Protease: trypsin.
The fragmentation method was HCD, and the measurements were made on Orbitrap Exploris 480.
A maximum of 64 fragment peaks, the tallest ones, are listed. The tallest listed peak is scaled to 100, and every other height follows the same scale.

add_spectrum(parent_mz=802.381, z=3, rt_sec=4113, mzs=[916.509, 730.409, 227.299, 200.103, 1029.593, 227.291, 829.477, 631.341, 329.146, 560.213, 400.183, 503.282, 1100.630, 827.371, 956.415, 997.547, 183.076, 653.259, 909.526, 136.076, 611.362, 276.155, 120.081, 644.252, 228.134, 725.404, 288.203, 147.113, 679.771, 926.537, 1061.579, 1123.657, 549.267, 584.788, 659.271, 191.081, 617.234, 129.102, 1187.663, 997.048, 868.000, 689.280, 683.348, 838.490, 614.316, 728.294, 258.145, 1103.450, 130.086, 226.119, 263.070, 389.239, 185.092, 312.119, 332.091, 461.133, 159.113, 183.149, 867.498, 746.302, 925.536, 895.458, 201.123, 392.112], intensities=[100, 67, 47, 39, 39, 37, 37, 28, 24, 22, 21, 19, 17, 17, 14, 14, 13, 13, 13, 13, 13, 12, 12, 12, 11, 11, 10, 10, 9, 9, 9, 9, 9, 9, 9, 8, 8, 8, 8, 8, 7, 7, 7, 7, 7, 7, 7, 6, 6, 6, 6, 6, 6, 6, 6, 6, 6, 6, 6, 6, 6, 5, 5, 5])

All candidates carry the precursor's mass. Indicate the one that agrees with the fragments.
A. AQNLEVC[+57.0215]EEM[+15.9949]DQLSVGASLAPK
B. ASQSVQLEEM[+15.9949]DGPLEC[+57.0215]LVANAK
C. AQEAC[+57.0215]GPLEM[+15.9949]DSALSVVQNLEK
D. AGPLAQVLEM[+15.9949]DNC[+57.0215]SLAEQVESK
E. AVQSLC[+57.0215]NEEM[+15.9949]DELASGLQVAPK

Answer: C
Series b and y, matched ions: 3 for A, 1 for B, 19 for C, 2 for D and 1 for E.

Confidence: 99%
Ions assigned:
mz,ion
129.102,y(1)-H2O
130.086,y(1)-NH3
147.113,y(1)
183.076,b(2)-NH3
200.103,b(2)
201.123,int. LS
228.134,int. VQ
258.145,y(2)-H2O
263.070,int. M[+15.9949]D
276.155,y(2)
312.119,b(3)-NH3
329.146,b(3)
389.239,y(3)
392.112,int. EM[+15.9949]D
400.183,b(4)
503.282,y(4)
560.213,b(5)
614.316,y(5)-NH3
617.234,b(6)
631.341,y(5)
689.280,int. PLEM[+15.9949]DS
730.409,y(6)
827.371,b(8)
829.477,y(7)
916.509,y(8)
956.415,b(9)
1029.593,y(9)
1100.630,y(10)
1103.450,b(10)
1187.663,y(11)